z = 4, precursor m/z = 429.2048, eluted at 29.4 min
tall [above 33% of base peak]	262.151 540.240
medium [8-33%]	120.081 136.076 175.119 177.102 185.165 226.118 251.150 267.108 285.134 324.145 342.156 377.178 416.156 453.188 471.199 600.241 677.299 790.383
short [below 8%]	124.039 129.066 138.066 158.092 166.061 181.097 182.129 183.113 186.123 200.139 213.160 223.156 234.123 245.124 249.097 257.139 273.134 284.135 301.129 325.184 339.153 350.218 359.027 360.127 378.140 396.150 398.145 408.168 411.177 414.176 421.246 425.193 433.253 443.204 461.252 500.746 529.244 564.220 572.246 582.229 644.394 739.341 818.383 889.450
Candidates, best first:
* GFHEEPQVLHYDSR 99%
Modified residues: none | Intensity explained: 83% | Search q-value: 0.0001 | From protein: Methionine aminopeptidase (map, P0AE20) | Location: 176-189 | Taxon: Escherichia coli | Stretches of unproven order: G1-H3, P6-Q7
Peak identities:
| m/z | ion |
|---|---|
| 120.081 | immonium F |
| 136.076 | immonium Y |
| 158.092 | y1-NH3 |
| 175.119 | y1 |
| 177.102 | a2 |
| 185.165 | int. VL-CO |
| 213.160 | int. VL |
| 223.156 | int. LH-CO |
| 226.118 | int. PQ |
| 245.124 | y2-NH3 |
| 249.097 | int. HE-H2O |
| 251.150 | int. LH |
| 257.139 | int. FH-CO |
| 262.151 | y2 |
| 267.108 | int. HE |
| 273.134 | int. HY-CO |
| 285.134 | int. FH |
| 301.129 | int. HY |
| 324.145 | b3-H2O |
| 325.184 | int. PQV |
| 339.153 | y5^2+ |
| 342.156 | b3 |
| 350.218 | int. VLH |
| 377.178 | y3 |
| 378.140 | int. HEE-H2O |
| 396.150 | int. HEE |
| 414.176 | int. FHE |
| 416.156 | int. HYD |
| 443.204 | a4 |
| 453.188 | b4-H2O |
| 471.199 | b4 |
| 500.746 | y8-NH3^2+ |
| 529.244 | int. LHYD |
| 540.240 | y4 |
| 572.246 | a5 |
| 582.229 | b5-H2O |
| 600.241 | b5 |
| 677.299 | y5 |
| 790.383 | y6 |
| 889.450 | y7 |

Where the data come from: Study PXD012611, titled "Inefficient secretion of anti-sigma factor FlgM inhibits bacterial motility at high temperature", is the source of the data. Derived from Escherichia coli. Conditions of this sample: run type: fraction series; material: cells; pool: peptides of all growth temperatures (37°C and 42°C); extract: high pH reversed-phase peptide fraction. Protein digestion was performed with trypsin. Instrument of acquisition: Q Exactive.